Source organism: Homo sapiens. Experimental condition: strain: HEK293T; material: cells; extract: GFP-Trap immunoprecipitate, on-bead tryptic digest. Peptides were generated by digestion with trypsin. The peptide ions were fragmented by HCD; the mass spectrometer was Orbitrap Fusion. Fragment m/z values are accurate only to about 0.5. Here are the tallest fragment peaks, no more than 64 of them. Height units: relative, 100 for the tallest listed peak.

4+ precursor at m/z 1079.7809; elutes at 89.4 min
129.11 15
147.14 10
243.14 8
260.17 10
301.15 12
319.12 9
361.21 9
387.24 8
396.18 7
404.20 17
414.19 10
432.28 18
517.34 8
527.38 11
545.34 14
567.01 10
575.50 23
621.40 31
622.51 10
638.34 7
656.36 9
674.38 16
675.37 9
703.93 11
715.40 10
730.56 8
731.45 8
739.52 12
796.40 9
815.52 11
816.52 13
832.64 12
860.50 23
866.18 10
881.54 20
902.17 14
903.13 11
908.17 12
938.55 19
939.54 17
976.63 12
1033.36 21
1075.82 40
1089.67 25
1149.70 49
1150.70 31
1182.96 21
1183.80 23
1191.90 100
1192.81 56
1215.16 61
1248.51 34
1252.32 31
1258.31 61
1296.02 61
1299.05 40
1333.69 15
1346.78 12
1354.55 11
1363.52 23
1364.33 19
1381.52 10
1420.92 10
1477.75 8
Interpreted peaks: {"y1-H2O": 129.11, "y1": 147.14, "y2-NH3": 243.14, "y2": 260.17, "b4-H2O": 301.15, "b4": 319.12, "y3": 361.21, "b5-H2O": 414.19, "b5": 432.28, "a6": 517.34, "b6-H2O": 527.38, "b6": 545.34, "y10++": 575.50, "y5": 621.40, "y5 isotope": 622.51, "b7-H2O": 656.36, "b7": 674.38, "b7 isotope": 675.37, "b13++": 703.93, "b14-H2O++": 730.56, "b14++": 739.52, "b8": 860.50, "y7": 881.54, "y15++": 908.17, "y8": 938.55, "y16++": 976.63, "y10": 1149.70, "y10 isotope": 1150.70, "y20++": 1191.90, "y31+++": 1215.16, "y21++": 1248.51, "y32+++": 1258.31, "y33+++": 1296.02, "y22++": 1299.05, "y36+++": 1381.52, "b14": 1477.75}
Candidate peptides: {"SSSGLLEWESKSDALETLGFLNHYQMKN(deam)PNGPYPYTLK": "speculative", "SSSGLLEWESKSDALETLGFLNHYQ(deam)MKNPNGPYPYTLK": "speculative", "SSSGLLEWESKSDALETLGFLNHYQMKNPN(deam)GPYPYTLK": "speculative", "SSSGLLEWESKSDALETLGFLN(deam)HYQMKNPNGPYPYTLK": "speculative"}